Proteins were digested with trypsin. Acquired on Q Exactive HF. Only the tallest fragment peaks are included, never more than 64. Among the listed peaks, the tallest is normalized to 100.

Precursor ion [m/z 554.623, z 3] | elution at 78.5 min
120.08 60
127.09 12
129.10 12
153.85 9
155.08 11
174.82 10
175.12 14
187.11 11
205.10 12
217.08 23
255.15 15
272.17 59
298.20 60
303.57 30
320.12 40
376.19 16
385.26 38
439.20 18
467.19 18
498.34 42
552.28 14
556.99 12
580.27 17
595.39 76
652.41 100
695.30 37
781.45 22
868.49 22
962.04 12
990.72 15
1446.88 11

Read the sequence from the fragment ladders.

At charge 3+, a precursor m/z of 554.623 gives a neutral mass of 1660.847 Da.

y-ion ladder, read starting at the C-terminus, from H2O plus a proton (19.018):
y1 175.12: +156.10 = R
y2 272.17: +97.05 = P
y3 385.26: +113.09 = L/I
y4 498.34: +113.08 = L/I
y5 595.39: +97.05 = P
y6 652.41: +57.02 = G
y8 868.49: +216.08 = a gap (could be D + T, or E + S, in either order)
What remains between the final y ion and the whole peptide (MH+)? 793.36 = an open gap

b-ion series, N-terminus onward, starting at 1.007 (a proton):
b2 205.10: +204.09 = a gap (could be F + G, in either order)
b3 320.12: +115.02 = D
b4 467.19: +147.07 = F
b5 580.27: +113.08 = L/I
b6 695.30: +115.03 = D

Given the precursor mass, the b ion at 695.30 and the y ion at 868.49 break bonds that are 99.07 apart: V

From these steps alone: [204.09 Da]DFLDV[216.08 Da]GPLLPR. Leu and Ile weigh the same, so both are written L.

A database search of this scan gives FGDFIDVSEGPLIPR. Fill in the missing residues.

204.09 = FG (calculated 204.090)
216.08 = SE (calculated 216.075)
Whole peptide: calculated 1660.846 Da, measured 1660.847.

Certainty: confident, 99%
Assigned peaks: 120.08 (imm F) | 127.09 (int. GP-CO) | 155.08 (int. GP) | 175.12 (y1) | 187.11 (int. VS) | 205.10 (b2) | 217.08 (int. SE) | 255.15 (y2-NH3) | 272.17 (y2) | 298.20 (y5 2+) | 320.12 (b3) | 376.19 (int. DFI) | 385.26 (y3) | 439.20 (a4) | 467.19 (b4) | 498.34 (y4) | 552.28 (a5) | 580.27 (b5) | 595.39 (y5) | 652.41 (y6) | 695.30 (b6) | 868.49 (y8)